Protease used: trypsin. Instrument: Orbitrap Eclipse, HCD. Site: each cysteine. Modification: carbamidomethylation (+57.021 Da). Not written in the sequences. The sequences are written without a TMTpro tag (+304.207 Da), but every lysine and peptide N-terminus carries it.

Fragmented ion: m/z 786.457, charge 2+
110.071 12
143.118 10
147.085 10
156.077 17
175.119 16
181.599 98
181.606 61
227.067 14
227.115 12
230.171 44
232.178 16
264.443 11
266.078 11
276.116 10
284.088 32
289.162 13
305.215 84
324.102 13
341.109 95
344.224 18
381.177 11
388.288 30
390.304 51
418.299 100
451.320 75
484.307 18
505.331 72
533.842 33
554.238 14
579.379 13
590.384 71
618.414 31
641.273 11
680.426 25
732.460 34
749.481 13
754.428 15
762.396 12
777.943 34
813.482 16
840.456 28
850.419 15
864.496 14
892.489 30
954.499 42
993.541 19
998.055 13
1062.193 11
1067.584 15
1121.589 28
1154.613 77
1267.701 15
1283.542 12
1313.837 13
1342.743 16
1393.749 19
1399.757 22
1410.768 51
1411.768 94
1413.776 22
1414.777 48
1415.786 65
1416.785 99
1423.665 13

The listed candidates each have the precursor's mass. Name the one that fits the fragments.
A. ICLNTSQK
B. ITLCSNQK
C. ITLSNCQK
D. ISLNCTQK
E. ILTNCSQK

D, namely ISLNCTQK. Match counts for b and y ions: 6 for A, 6 for B, 6 for C, 14 for D and 6 for E.

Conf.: 0.99
Peak assignments:
305.215 → tag ion
390.304 → a1
418.299 → b1
451.320 → y1
505.331 → b2
579.379 → y2
618.414 → b3
680.426 → y3
732.460 → b4
777.943 → p-NH3^2+
840.456 → y4
864.496 → a5
892.489 → b5
954.499 → y5
993.541 → b6
1067.584 → y6
1121.589 → b7
1154.613 → y7